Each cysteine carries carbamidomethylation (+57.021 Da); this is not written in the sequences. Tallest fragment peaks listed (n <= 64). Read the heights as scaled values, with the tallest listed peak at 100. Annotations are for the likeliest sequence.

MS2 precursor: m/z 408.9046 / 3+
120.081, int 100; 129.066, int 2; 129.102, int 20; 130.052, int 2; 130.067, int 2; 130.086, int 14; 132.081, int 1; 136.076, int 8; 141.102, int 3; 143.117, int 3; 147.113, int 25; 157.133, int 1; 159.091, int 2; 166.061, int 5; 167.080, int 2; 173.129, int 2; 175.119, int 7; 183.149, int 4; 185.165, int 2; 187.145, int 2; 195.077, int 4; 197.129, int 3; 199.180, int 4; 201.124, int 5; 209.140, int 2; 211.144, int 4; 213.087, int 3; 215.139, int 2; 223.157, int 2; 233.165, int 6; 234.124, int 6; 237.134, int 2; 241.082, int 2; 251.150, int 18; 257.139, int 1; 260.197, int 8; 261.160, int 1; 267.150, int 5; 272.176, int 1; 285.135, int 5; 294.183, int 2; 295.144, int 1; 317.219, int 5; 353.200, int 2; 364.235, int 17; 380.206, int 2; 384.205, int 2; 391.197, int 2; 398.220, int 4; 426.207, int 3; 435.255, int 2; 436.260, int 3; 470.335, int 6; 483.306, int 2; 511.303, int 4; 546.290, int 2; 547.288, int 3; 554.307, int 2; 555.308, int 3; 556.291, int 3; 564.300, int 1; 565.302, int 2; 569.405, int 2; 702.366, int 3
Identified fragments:
* 147.11 = y1
* 260.20 = y2
* 187.15 = y3^2+
* 470.34 = y4
* 569.41 = y5
* 129.10 = y1-H2O
* 130.09 = y1-NH3
* 241.08 = b2-H2O
* 183.15 = PI-CO internal
* 197.13 = VP internal
* 209.14 = HV-CO internal
* 211.14 = PI internal
* 233.17 = LF-CO internal
* 237.13 = HV internal
* 257.14 = FH-CO internal
* 261.16 = LF internal
* 285.14 = FH internal
* 384.21 = FHV internal
* 398.22 = LFH internal
* 120.08 = imm(F)
Best hit: EELFHVPILK, 99%
Calculated monoisotopic mass: 1223.6914 Da; Error: +0.5 ppm; Share of listed intensity explained: 58%; Bonds covered: 5 of 9; Measured neutral mass: 1223.692 Da; Order not shown by the fragments: E1-H5

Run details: Proteolysis was carried out with trypsin. The mass spectrometer used was Q Exactive HF, with HCD as the fragmentation method.